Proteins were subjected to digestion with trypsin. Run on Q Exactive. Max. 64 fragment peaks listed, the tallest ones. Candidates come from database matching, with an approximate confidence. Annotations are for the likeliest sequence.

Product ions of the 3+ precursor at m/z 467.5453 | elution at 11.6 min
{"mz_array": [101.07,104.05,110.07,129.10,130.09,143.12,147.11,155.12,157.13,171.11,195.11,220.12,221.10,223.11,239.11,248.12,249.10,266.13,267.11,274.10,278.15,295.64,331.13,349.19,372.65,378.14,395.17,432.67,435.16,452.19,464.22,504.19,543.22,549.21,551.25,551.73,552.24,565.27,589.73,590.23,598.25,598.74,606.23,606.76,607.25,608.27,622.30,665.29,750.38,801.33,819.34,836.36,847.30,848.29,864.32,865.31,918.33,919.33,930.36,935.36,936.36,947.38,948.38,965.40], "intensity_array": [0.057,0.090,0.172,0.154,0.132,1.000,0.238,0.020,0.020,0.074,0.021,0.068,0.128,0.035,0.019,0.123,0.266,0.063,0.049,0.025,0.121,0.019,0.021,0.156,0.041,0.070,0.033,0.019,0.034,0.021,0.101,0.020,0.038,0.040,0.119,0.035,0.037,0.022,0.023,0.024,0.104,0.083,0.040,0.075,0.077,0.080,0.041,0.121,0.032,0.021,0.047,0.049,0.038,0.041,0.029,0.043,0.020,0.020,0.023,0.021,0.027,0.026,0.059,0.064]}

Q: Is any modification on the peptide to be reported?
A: No modifications to list.

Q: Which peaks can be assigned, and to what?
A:
ion	m/z
y1	147.11
y2	278.15
y3	349.19
y4	464.22
y5	551.25
y6	608.27
y7	665.29
y9	836.36
y10	965.40
y11^2	551.73
b2	171.11
b5	565.27
b6	622.30
y1-H2O	129.10
y1-NH3	130.09
y6-H2O^2	295.64
y9-NH3	819.34
y10-NH3	948.38
y11-NH3^2	543.22
y12-H2O^2	606.76
y12-NH3^2	607.25
a2	143.12
internal HE-CO	239.11
internal HE-H2O	249.10
internal QH	266.13
internal HE	267.11
internal SDA	274.10
internal GSDA	331.13
internal QHE	395.17
internal QHEG	452.19
immonium Q	101.07
immonium M	104.05
immonium H	110.07
y11^2 M+1	552.24

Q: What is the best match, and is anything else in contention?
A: GIQHEGNGGSDAMK (0.99)

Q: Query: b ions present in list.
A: b2, b5 and b6.

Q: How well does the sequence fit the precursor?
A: Error in ppm: -0.7 (calculated m/z 467.5456).

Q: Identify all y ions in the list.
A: y1, y2, y3, y4, y5, y6, y7, y9, y10 and y11.

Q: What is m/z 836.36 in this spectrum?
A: The ion y9 accounts for m/z 836.36: the last 9 residues (GNGGSDAMK), charge 1+.